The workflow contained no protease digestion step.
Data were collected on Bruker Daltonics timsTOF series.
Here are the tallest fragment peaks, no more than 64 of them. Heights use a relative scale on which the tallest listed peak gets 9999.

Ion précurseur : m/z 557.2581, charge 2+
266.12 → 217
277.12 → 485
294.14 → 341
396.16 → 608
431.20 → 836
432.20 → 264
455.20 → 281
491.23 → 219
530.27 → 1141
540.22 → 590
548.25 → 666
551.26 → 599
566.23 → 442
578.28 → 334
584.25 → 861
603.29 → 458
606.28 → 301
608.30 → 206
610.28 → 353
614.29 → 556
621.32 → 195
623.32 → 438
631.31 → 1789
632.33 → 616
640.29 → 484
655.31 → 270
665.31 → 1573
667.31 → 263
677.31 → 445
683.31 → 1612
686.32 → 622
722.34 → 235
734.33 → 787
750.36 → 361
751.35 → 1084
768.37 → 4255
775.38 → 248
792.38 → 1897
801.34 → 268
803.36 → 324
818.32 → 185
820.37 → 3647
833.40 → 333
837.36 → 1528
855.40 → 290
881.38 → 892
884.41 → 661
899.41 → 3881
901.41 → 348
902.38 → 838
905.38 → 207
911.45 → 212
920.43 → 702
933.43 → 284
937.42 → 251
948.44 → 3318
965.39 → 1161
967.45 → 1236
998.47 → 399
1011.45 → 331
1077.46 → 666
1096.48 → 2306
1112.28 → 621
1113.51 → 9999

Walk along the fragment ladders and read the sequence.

A neutral mass of 1112.502 Da follows from the precursor at m/z 557.2581 with charge 2+.

y-ion series, C-terminus onward, starting at 19.018 (water plus a proton):
y2 294.14: +275.12 = a gap (could be F + Q, or K + M(+15.99), in either order)
y3 431.20: +137.06 = H
y4 530.27: +99.07 = V
y5 631.31: +101.04 = T
y6 768.37: +137.06 = H
y7 899.41: +131.04 = M
y8 998.47: +99.06 = V
Between the last y ion and the whole peptide (MH+): 115.04 = D

From a start of one proton (1.007), the b ions read from the N-terminal end:
b ion 584.25: +583.24 = residues left unassigned
b ion 683.31: +99.06 = V
b ion 820.37: +137.06 = H
b ion 948.44: +128.07 = Q
Going from the last b ion to the whole peptide (MH+ minus water): 147.06 = F

DVMHTVHQF is the matched peptide, and its calculated mass is 1112.507 Da.

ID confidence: secure, 99%
Ions assigned:
1113.51: precursor
768.37: y6
899.41: y7
820.37: b7
948.44: b8
792.38: a7
631.31: y5
683.31: b6
665.31: b6-18
530.27: y4
751.35: y6-17
881.38: y7-18
584.25: b5
431.20: y3
920.43: a8
548.25: precursor-18^2
614.29: y5-17
277.12: y2-17
566.23: b5-18
998.47: y8
750.36: y6-18
294.14: y2
655.31: a6
432.20: y3 M+1
491.23: y8-17^2
266.12: internal-HQ